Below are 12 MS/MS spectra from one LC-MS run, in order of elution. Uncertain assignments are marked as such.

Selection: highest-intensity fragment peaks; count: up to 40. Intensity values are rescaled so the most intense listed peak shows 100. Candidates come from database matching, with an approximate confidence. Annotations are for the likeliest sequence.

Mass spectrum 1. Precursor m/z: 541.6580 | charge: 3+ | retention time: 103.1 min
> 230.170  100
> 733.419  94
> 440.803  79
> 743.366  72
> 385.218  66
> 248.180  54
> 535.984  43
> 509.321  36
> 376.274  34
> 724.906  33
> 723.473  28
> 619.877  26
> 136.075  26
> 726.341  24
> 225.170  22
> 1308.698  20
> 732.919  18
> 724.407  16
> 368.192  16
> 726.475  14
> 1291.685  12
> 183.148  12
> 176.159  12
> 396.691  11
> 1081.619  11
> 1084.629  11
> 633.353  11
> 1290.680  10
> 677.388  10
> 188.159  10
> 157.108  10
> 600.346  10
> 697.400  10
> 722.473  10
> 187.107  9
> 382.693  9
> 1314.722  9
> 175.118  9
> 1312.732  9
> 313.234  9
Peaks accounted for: 376.274 y1+; 440.803 y3++; 619.877 y7++; 677.388 y8++; 385.218 b3+; 743.366 b7+; 368.192 b3-NH3+; 726.341 b7-NH3+; 535.984 parent-NH3+++; 230.170 cleaved tag
Putative peptide: RLDGSVDFK[TMT6plex]K[TMT6plex] (70%)
Observed mass: 1621.952 Da

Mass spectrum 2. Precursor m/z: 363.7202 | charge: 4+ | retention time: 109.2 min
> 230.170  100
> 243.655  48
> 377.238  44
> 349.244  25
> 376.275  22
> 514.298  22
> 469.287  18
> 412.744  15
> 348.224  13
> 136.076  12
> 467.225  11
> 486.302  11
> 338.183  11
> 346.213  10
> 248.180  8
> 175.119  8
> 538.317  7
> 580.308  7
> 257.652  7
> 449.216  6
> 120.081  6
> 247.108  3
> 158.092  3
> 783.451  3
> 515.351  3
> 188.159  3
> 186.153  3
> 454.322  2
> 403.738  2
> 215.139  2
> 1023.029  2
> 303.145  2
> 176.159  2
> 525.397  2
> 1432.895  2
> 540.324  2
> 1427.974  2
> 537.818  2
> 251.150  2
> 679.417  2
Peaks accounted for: 376.275 y1+; 348.224 y3++; 412.744 y4++; 469.287 y5++; 537.818 y6++; 377.238 b1+; 514.298 b2+; 257.652 b2++; 515.351 y2-NH3+; 403.738 y4-H2O++; 349.244 a1+; 486.302 a2+; 251.150 internal HL; 449.216 internal EYR; 120.081 immonium F; 136.076 immonium Y; 230.170 cleaved tag; 538.317 y6++ M+1
Putative peptide: [TMT6plex]-FHLEYRK[TMT6plex] picked at isotope +1 (99%)
Explained intensity: 69%
Observed mass: 1450.852 Da (M+1 peak)

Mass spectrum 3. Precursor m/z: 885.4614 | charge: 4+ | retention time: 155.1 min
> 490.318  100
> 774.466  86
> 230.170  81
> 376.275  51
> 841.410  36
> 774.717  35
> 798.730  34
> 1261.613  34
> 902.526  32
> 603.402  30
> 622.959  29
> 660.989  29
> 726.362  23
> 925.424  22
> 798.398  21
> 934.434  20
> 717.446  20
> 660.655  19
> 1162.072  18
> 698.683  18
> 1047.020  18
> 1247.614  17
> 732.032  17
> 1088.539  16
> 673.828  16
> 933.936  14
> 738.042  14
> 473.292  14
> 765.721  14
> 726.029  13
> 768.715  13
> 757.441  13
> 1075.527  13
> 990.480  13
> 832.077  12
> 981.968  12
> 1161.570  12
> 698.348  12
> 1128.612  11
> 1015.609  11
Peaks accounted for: 376.275 y1+; 490.318 y2+; 603.402 y3+; 717.446 y4+; 774.466 y5+; 902.526 y6+; 1015.609 y7+; 1075.527 b7+; 673.828 b9++; 933.936 b13++; 622.959 b13+++; 990.480 b14++; 660.655 b14+++; 1047.020 b15++; 698.348 b15+++; 732.032 b16+++; 1161.570 b17++; 774.717 b17+++; 798.398 b18+++; 1261.613 b19++; 841.410 b19+++; 473.292 y2-NH3+; 757.441 y5-NH3+; 925.424 b13-NH3++; 981.968 b14-NH3++; 1088.539 b16-H2O++; 230.170 cleaved tag; 660.989 b14+++ M+1; 698.683 b15+++ M+1; 798.730 b18+++ M+1; 934.434 b13++ M+1; 1162.072 b17++ M+1
Putative peptide: [TMT6plex]-TENSERERDVYEELLTQAEIQGNINK[TMT6plex] picked at isotope +2 (99%)
Explained intensity: 88%
Observed mass: 3537.816 Da (M+2 peak)

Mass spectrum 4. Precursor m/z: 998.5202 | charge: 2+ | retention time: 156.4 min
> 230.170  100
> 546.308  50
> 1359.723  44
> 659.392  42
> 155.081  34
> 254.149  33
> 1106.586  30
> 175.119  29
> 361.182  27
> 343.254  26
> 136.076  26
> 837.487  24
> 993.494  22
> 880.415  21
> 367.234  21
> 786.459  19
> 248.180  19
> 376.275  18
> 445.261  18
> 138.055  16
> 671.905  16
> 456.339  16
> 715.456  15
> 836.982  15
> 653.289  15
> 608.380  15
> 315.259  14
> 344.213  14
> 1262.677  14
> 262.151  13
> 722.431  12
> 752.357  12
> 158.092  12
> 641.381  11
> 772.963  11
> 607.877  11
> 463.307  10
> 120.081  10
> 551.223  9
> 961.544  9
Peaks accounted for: 175.119 y1+; 262.151 y2+; 551.223 y4+; 343.254 b1+; 456.339 b2+; 715.456 b5+; 158.092 y1-NH3+; 315.259 a1+; 230.170 cleaved tag
Putative peptide: [TMT6plex]-LLTSAIGETVTEC[Carbamidomethyl]ESR picked at isotope +1 (90%)
Explained intensity: 27%
Observed mass: 1995.026 Da (M+1 peak)

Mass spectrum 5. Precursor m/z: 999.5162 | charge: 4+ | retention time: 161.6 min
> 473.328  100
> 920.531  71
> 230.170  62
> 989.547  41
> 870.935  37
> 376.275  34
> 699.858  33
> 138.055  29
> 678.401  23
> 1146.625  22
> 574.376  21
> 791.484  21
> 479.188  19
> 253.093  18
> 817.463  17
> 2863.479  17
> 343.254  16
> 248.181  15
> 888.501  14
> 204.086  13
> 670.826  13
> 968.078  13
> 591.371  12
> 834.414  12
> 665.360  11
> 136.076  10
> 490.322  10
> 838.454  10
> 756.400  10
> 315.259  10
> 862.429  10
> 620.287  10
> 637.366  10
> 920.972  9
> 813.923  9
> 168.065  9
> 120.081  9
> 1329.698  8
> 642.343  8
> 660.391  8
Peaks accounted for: 376.275 y1+; 473.328 y2+; 574.376 y3+; 817.463 y5+; 888.501 y6+; 989.547 y7+; 343.254 b1+; 490.322 b2+; 591.371 b3+; 678.401 b4+; 791.484 b5+; 920.531 b6+; 1146.625 b8+; 642.343 b9++; 699.858 b10++; 756.400 b11++; 870.935 b13++; 660.391 b4-H2O+; 862.429 b13-NH3++; 315.259 a1+; 253.093 internal HD; 479.188 internal PEHD; 120.081 immonium F; 136.076 immonium Y; 230.170 cleaved tag
Putative peptide: [TMT6plex]-IFTSLEPEHDLNDVC[Carbamidomethyl]LYPNSGM[Oxidation]LLTANETPK[TMT6plex] picked at isotope +2 (70%) / [TMT6plex]-IFTSLEPEHDLNDVC[Carbamidomethyl]LYP[Oxidation]NSGMLLTANETPK[TMT6plex] picked at isotope +2 (10%) / [TMT6plex]-IFTSLEPEHDLNDVC[Carbamidomethyl]LYPN[Deamidated]SGM[Oxidation]LLTANETPK[TMT6plex] picked at isotope +1 (5%)
Observed mass: 3994.036 Da (M+2 peak)

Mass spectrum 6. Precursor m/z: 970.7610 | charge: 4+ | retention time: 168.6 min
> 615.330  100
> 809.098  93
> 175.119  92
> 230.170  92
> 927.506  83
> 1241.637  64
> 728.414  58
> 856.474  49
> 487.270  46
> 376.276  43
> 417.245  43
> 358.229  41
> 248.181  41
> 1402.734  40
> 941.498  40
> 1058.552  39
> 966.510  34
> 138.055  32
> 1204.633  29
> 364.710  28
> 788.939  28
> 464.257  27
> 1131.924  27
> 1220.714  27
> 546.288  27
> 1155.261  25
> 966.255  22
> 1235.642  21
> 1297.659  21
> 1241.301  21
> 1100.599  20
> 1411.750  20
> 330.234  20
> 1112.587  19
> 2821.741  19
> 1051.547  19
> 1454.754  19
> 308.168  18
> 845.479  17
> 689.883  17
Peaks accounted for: 175.119 y1+; 417.245 y3+; 546.288 y4+; 1100.599 y9+; 809.098 y20+++; 358.229 b1+; 487.270 b2+; 615.330 b3+; 728.414 b4+; 856.474 b5+; 927.506 b6+; 1058.552 b7+; 1454.754 b11+; 1235.642 b30+++; 1204.633 y20-NH3++; 1297.659 y22-NH3++; 1402.734 y24-NH3++; 330.234 a1+; 966.255 parent-NH3++++; 230.170 cleaved tag; 966.510 parent-NH3++++ M+1
Putative peptide: [TMT6plex]-QEQIQAMPLADSQAVREQLRQEQALLEEIER picked at isotope +1 (85%)
Explained intensity: 65%
Observed mass: 3879.015 Da (M+1 peak)

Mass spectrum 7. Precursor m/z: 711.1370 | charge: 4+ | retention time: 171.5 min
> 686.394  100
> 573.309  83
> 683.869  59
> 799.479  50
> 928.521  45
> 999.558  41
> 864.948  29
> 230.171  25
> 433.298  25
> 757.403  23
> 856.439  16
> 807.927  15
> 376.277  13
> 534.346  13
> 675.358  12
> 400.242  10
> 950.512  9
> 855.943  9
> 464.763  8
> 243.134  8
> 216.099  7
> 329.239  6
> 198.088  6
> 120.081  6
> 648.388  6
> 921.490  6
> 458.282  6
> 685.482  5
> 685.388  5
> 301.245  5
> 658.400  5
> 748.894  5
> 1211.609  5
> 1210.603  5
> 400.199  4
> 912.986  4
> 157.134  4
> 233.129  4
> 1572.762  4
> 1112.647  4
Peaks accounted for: 376.277 y1+; 433.298 y2+; 534.346 y3+; 648.388 y4+; 950.512 y8+; 683.869 y11++; 757.403 y12++; 807.927 y13++; 864.948 y14++; 921.490 y15++; 329.239 b1+; 458.282 b2+; 573.309 b3+; 686.394 b4+; 799.479 b5+; 928.521 b6+; 999.558 b7+; 1112.647 b8+; 675.358 y11-NH3++; 748.894 y12-NH3++; 855.943 y14-H2O++; 856.439 y14-NH3++; 912.986 y15-NH3++; 301.245 a1+; 658.400 a4+; 198.088 internal NT-H2O; 216.099 internal NT; 243.134 internal IE; 120.081 immonium F; 230.171 cleaved tag
Putative peptide: [TMT6plex]-VEDIIEAINTFPYRGGSTNTGK[TMT6plex] picked at isotope +1 (99%)
Explained intensity: 92%
Observed mass: 2840.519 Da (M+1 peak)

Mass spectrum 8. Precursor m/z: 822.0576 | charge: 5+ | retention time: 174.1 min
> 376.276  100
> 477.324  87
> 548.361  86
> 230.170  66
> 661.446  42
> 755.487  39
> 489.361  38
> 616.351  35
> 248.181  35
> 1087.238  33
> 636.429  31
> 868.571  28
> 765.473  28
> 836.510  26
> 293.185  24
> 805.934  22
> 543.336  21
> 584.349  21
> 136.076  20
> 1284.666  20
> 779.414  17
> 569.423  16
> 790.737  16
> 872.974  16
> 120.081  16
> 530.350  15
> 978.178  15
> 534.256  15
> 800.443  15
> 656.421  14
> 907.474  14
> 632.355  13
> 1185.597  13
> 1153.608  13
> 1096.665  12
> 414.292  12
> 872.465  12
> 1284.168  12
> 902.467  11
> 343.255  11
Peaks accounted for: 376.276 y1+; 477.324 y2+; 548.361 y3+; 661.446 y4+; 616.351 b4+; 779.414 b5+; 907.474 b6+; 1284.168 b20++; 530.350 y3-H2O+; 120.081 immonium F; 136.076 immonium Y; 230.170 cleaved tag; 1284.666 b20++ M+1
Putative peptide: [TMT6plex]-SLGEYQC[Carbamidomethyl]LLELHGFHQVQVVHLGGVLDAILATK[TMT6plex] picked at isotope +3 (85%)
Explained intensity: 49%
Observed mass: 4105.252 Da (M+3 peak)

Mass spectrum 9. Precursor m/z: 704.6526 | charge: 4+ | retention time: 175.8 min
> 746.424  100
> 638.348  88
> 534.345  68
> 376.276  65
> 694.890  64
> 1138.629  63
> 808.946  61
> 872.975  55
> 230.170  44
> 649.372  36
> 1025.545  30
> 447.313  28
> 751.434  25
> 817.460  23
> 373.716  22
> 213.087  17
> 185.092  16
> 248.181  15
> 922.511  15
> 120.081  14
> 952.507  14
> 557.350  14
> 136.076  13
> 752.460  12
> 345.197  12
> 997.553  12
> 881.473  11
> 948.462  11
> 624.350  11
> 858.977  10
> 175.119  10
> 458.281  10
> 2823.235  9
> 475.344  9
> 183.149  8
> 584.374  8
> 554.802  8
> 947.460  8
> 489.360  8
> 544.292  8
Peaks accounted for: -
Putative peptide: none found
Observed mass: 2814.581 Da

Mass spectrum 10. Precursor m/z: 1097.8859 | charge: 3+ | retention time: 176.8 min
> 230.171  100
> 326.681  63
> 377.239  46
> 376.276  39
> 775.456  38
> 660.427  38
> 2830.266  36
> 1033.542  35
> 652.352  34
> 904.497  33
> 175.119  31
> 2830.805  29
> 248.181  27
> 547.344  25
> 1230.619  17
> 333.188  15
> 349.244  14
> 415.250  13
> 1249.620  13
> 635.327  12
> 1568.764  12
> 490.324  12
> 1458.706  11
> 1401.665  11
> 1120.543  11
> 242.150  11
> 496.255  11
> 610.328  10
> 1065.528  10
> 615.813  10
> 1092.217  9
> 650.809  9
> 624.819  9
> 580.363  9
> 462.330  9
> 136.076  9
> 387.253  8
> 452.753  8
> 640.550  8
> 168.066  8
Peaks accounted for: 175.119 y1+; 333.188 y3+; 652.352 y5+; 326.681 y5++; 377.239 b1+; 490.324 b2+; 547.344 b3+; 660.427 b4+; 775.456 b5+; 904.497 b6+; 1033.542 b7+; 635.327 y5-NH3+; 1120.543 y9-NH3+; 1230.619 b9-H2O+; 349.244 a1+; 462.330 a2+; 242.150 internal QL; 136.076 immonium Y; 230.171 cleaved tag
Putative peptide: [TMT6plex]-FLGLDEEQSVQLLQC[Carbamidomethyl]YLQEDYRGTR picked at isotope +2 (85%)
Explained intensity: 65%
Observed mass: 3290.636 Da (M+2 peak)

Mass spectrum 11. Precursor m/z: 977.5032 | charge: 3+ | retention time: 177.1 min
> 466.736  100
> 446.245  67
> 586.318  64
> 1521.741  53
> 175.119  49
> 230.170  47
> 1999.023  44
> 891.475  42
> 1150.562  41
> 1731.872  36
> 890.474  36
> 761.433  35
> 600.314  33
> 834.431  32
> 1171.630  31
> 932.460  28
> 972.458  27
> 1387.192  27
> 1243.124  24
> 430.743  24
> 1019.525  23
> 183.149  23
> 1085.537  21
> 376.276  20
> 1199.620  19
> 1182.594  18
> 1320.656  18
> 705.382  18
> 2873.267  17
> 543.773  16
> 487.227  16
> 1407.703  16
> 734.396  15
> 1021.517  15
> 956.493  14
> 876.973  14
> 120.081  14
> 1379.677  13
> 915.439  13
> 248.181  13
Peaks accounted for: 175.119 y1+; 761.433 y7+; 890.474 y8+; 1019.525 y9+; 1150.562 y10+; 1320.656 y12+; 1407.703 y13+; 1521.741 y15+; 1731.872 y17+; 1999.023 y20+; 1243.124 y25++; 446.245 b2+; 932.460 b7+; 466.736 b7++; 543.773 b9++; 1199.620 b10+; 600.314 b10++; 705.382 b12++; 834.431 b16++; 956.493 b18++; 1085.537 b20++; 915.439 b7-NH3+; 972.458 b8-NH3+; 1182.594 b10-NH3+; 1171.630 a10+; 230.170 cleaved tag
Putative peptide: [TMT6plex]-TDTGRGN[Deamidated]GPLPLGGSGLMEEMSALLAR (90%)
Error: +1.3 ppm
Explained intensity: 73%
Observed mass: 2929.488 Da

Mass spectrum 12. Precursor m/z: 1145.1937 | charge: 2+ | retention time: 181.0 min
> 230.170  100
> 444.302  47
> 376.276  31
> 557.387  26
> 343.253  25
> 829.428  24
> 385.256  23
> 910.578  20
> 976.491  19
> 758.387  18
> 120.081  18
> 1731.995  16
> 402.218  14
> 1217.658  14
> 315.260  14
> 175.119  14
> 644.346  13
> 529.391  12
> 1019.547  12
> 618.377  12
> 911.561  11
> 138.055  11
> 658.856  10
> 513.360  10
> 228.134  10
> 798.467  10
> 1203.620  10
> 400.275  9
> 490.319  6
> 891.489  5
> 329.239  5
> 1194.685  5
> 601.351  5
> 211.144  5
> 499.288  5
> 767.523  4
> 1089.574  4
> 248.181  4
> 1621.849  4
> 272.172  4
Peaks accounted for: 175.119 y1+; 272.172 y2+; 385.256 y3+; 910.578 y8+; 1731.995 y16+; 343.253 b1+; 444.302 b2+; 557.387 b3+; 767.523 b5+; 315.260 a1+; 529.391 a3+; 230.170 cleaved tag
Putative peptide: [TMT6plex]-LTIPISQIAPDLILADLPR picked at isotope +1 (90%)
Explained intensity: 50%
Observed mass: 2288.373 Da (M+1 peak)

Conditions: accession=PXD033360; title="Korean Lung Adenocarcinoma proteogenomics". Species of origin: Homo sapiens. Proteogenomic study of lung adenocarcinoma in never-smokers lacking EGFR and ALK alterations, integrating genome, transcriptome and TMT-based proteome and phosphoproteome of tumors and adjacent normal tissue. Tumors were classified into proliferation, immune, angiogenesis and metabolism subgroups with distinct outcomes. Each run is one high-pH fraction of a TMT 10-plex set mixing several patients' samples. Experimental condition: material: lung tissue; clinical group: never-smoker lung adenocarcinoma without EGFR or ALK alteration; extract: tryptic peptides, high-pH reversed-phase fraction, global proteome; fraction: 21. Proteolysis was carried out with trypsin. Instrument and fragmentation method: Q Exactive, HCD.